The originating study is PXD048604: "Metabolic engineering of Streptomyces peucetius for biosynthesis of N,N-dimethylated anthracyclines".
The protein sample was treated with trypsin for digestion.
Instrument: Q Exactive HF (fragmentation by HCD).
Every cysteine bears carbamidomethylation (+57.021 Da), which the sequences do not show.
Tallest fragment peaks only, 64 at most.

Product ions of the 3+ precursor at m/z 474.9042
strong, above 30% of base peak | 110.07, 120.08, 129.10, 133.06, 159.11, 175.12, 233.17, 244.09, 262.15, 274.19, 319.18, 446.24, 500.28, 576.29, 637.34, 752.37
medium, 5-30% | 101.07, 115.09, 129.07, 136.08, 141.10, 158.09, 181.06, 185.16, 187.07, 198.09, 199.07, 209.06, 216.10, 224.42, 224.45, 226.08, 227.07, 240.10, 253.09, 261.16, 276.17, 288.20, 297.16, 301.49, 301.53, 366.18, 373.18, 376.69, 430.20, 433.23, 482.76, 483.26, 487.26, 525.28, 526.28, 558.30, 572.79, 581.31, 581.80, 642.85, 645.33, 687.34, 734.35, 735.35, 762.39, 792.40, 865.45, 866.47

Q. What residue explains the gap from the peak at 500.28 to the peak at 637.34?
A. A residue mass of 137.06, that of histidine (H), matches the observed gap of 137.06.

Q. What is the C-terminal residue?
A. Arginine [R].

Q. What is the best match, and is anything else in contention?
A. DQQSVIDHPEVR
Estimated confidence: 0.99
Other candidates: none close

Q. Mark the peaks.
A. 101.07 = Q immonium; 110.07 = H immonium; 158.09 = y1-17; 175.12 = y1; 216.10 = a2; 226.08 = b2-18; 227.07 = b2-17; 244.09 = b2; 253.09 = internal DH; 274.19 = y2; 319.18 = y5^2; 366.18 = internal IDH; 376.69 = y6^2; 433.23 = y7^2; 482.76 = y8^2; 483.26 = y4-17; 500.28 = y4; 526.28 = y9^2; 581.31 = y10-18^2; 581.80 = y10-17^2; 637.34 = y5; 645.33 = y11-18^2; 752.37 = y6; 865.45 = y7

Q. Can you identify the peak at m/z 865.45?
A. Identity of m/z 865.45: y7 - the last 7 residues (IDHPEVR), charge 1+.